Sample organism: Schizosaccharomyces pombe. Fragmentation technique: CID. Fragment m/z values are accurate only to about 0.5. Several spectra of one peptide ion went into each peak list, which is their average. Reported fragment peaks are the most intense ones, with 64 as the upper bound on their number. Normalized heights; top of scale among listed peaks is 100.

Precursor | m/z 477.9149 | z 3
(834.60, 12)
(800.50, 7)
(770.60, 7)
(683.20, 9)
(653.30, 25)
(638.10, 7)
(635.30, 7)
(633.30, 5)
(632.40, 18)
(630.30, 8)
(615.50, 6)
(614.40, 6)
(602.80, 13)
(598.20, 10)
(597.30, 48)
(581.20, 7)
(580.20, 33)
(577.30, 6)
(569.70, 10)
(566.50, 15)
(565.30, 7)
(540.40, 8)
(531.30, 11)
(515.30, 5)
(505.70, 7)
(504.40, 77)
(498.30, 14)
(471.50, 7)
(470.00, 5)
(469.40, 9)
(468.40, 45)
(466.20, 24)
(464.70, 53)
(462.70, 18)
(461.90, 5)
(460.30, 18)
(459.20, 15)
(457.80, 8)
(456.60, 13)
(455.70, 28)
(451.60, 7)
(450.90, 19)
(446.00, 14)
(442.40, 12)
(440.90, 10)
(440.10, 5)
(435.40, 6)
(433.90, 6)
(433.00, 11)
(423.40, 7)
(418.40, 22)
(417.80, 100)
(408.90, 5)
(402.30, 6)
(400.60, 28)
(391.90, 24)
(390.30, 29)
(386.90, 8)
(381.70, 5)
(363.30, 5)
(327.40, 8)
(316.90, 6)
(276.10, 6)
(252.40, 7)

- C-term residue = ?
  Lysine, symbol K.

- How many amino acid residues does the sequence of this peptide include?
  12 residues long.

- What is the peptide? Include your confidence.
  THLDVSFQPM(ox)LK (confidence 99%)

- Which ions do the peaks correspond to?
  {"327.40": "b_6++", "390.30": "y_6++ or y_3-NH3+", "391.90": "b_7-H2O++", "464.70": "b_8++", "504.40": "y_4+", "566.50": "b_5+", "597.30": "y_10++", "614.40": "y_5-H2O+", "632.40": "y_5+", "633.30": "y_5+ 13C", "653.30": "b_6+", "800.50": "b_7+"}

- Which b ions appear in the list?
  b5, b6, b7 and b8.

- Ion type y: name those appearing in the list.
  y4, y5 and y10.

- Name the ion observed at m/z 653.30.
  Assignment for m/z 653.30: b_6+, i.e. the first 6 residues (THLDVS), charge 1+.

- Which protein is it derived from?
  GTPase-activating protein (gap1, P33277), residues 386 to 397.